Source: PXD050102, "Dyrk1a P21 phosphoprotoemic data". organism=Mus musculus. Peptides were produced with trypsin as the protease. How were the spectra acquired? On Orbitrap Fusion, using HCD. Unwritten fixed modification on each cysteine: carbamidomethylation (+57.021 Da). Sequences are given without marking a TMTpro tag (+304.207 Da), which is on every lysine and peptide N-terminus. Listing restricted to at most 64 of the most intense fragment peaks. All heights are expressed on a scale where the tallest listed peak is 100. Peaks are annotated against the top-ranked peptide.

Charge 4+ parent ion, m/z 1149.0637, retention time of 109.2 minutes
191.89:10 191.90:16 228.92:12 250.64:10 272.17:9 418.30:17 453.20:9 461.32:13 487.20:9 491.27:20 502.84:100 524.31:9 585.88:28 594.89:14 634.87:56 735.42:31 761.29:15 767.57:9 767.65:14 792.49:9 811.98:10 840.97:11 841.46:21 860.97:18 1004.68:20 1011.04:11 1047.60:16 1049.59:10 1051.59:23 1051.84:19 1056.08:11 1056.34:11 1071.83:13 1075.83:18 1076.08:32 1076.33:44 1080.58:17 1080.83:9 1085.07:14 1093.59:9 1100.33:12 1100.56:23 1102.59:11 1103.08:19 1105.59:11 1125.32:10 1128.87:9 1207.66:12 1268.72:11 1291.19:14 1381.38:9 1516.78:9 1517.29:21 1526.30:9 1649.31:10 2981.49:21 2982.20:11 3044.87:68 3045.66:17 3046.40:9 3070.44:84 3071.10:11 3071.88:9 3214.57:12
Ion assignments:
- 272.17: y2 +PR
- 792.49: y7
- 1047.60: y10 +PAS
- 524.31: y10++
- 735.42: y14++
- 840.97: y16++ +PN
- 418.30: b1 +I
- 461.32: b3++ +AK
- 1004.68: b4-H3PO4
- 502.84: b4-H3PO4++
- 1268.72: b6-H3PO4
- 634.87: b6-H3PO4++
- 860.97: b10-H3PO4++
- 453.20: int(PPEE)
Possible peptides: {"IAKT(+79.97)PS(+79.97)PPEEPSPLPS(+79.97)PTAS(+79.97)PNHTLAPASPAPVRPR": "very low", "IAKT(+79.97)PS(+79.97)PPEEPS(+79.97)PLPSPTAS(+79.97)PNHTLAPASPAPVRPR": "very low", "IAKT(+79.97)PS(+79.97)PPEEPS(+79.97)PLPS(+79.97)PTASPNHTLAPASPAPVRPR": "very low"}